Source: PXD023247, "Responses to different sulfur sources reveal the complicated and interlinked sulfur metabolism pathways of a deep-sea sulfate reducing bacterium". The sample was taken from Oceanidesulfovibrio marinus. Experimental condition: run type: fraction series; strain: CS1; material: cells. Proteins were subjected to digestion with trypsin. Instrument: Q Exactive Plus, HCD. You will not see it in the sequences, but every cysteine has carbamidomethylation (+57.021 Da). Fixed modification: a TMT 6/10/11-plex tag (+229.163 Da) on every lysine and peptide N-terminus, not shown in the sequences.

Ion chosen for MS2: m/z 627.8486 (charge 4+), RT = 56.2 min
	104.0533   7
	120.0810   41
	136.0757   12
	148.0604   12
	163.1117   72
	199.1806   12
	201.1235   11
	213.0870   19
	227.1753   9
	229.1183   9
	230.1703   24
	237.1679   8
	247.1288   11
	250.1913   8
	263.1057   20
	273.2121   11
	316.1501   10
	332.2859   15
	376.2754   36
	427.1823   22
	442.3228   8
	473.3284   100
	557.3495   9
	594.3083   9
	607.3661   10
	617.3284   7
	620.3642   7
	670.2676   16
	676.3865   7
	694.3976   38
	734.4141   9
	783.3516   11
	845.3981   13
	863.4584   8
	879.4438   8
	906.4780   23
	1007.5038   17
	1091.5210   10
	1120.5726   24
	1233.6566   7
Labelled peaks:
ion	m/z
y1+	376.2754
y2+	473.3284
y2++	237.1679
y3+	620.3642
y4+	734.4141
b3+	607.3661
b4+	694.3976
b6+	906.4780
b8+	1120.5726
b9+	1233.6566
b4-H2O+	676.3865
int. LI-CO	199.1806
int. IS	201.1235
int. PD	213.0870
int. LI	227.1753
int. DL	229.1183
int. ISD	316.1501
int. PDVD	427.1823
imm M	104.0533
imm Y	136.0757
tag ion	230.1703
ID: LYTSPDVDLIISDINM[+15.9949]PK
ID confidence: secure
Modifications: oxidation on M16 | Molecular formula: C107[13C]8H188N22[15N]2O35S | Calculated mass: 2507.3599 Da | Cleavages seen: 9 of 17 | Neutral mass: 2507.365 Da | Order taken from the database: L1-T3, P5-D6, V7-D8, I10-I14